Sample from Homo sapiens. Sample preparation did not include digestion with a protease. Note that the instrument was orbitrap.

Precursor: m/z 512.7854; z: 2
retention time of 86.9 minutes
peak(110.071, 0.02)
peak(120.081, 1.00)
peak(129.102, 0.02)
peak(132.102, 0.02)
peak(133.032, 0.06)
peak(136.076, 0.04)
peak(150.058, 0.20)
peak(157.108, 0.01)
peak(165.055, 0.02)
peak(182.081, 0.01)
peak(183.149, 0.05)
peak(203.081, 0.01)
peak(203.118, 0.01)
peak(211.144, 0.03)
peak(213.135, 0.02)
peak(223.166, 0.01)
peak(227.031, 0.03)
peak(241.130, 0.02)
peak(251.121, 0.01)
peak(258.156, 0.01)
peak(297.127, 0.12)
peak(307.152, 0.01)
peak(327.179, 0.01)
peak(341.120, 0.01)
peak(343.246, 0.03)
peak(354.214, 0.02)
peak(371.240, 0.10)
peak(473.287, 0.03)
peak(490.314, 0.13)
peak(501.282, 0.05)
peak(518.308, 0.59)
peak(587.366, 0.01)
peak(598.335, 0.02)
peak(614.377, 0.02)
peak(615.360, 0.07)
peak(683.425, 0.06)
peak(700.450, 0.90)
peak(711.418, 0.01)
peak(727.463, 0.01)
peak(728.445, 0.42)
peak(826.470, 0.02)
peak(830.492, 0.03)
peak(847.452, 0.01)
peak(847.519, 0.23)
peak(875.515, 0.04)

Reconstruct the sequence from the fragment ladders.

From precursor m/z 512.7854 and charge 2+, the neutral mass comes to 1023.556 Da.

Reading from the N-terminal end, the b series starts at a proton (1.007):
b2 258.156: +257.149 = a gap that may be E + K, or R + T (this step gives no order)
b3 371.240: +113.084 = L/I
b4 518.308: +147.068 = F
b5 615.360: +97.052 = P
b6 728.445: +113.085 = L/I
b7 875.515: +147.070 = F
Gap between the last b ion and the whole peptide (MH+, less water): 131.04 = M

From these steps alone: {257.149}LFPLFM. L = Leu or Ile.

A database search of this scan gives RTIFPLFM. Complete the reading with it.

RT weighs 257.149, for the gap of 257.149.
Its calculated mass is 1023.558 Da, and the precursor gives 1023.556.

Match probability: 0.99
Labelled peaks:
150.058: y1+
297.127: y2+
258.156: b2+
371.240: b3+
518.308: b4+
615.360: b5+
728.445: b6+
875.515: b7+
241.130: b2-NH3+
354.214: b3-NH3+
501.282: b4-NH3+
598.335: b5-NH3+
711.418: b6-NH3+
343.246: a3+
490.314: a4+
587.366: a5+
700.450: a6+
847.519: a7+
183.149: int. PL-CO
211.144: int. PL
120.081: imm(F)